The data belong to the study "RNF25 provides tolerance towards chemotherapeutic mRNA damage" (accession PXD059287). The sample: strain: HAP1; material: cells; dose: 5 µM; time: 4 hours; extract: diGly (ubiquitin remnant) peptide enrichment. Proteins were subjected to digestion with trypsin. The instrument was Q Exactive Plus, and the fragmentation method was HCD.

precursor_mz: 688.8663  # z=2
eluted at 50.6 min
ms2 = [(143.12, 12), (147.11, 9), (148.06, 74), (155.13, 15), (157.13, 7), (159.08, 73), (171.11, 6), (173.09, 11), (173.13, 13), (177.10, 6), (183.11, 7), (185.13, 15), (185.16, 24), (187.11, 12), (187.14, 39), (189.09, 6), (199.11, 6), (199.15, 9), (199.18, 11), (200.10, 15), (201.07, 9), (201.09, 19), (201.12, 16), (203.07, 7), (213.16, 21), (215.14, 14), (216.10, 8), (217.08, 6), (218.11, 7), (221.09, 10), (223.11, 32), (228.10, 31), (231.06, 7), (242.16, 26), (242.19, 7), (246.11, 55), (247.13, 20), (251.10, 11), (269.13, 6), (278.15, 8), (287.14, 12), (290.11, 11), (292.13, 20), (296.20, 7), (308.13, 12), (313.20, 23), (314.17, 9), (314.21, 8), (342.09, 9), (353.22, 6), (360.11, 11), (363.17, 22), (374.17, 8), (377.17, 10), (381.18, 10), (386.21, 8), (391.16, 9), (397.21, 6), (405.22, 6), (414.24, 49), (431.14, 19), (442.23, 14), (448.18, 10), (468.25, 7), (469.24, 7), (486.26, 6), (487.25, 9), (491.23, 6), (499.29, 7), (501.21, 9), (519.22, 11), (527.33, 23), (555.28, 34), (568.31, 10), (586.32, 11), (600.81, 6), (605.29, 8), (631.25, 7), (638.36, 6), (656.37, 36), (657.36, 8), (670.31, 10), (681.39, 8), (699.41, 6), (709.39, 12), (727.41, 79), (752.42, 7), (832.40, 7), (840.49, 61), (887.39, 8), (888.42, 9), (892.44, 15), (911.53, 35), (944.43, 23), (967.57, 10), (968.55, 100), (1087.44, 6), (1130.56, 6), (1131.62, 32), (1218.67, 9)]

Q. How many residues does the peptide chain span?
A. Peptide length = 14 residues.

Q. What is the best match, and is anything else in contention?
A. {"TGSYGALAEITASK[+8.0142]": 0.99}

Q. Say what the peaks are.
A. y1 at 155.13 | AL-CO internal at 157.13 | b2 at 159.08 | TA internal at 173.09 | AL internal at 185.13 | IT-CO internal at 187.14 | AE internal at 201.09 | IT internal at 215.14 | a3 at 218.11 | YG internal at 221.09 | SY-CO internal at 223.11 | b3-H2O at 228.10 | y2 at 242.16 | b3 at 246.11 | SY internal at 251.10 | GSY-H2O internal at 290.11 | YGA internal at 292.13 | GSY internal at 308.13 | y3 at 313.20 | b4-H2O at 391.16 | YGAL internal at 405.22 | y4 at 414.24 | b5-H2O at 448.18 | b6-H2O at 519.22 | y5 at 527.33 | y12-H2O++ at 600.81 | y6-H2O at 638.36 | y6 at 656.37 | y7-H2O at 709.39 | y7 at 727.41 | y8 at 840.49 | y9 at 911.53 | y10 at 968.55 | y11 at 1131.62 | y12 at 1218.67

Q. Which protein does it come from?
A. Protein phosphatase 1 regulatory subunit 12A (PPP1R12A, O14974), residues 443 to 456.

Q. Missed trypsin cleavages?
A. None.

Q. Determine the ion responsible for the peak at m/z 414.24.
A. The signal at m/z 414.24 is annotated y4: the last 4 residues (TASK), charge 1+.

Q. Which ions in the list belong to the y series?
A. y1, y2, y3, y4, y5, y6, y7, y8, y9, y10, y11 and y12.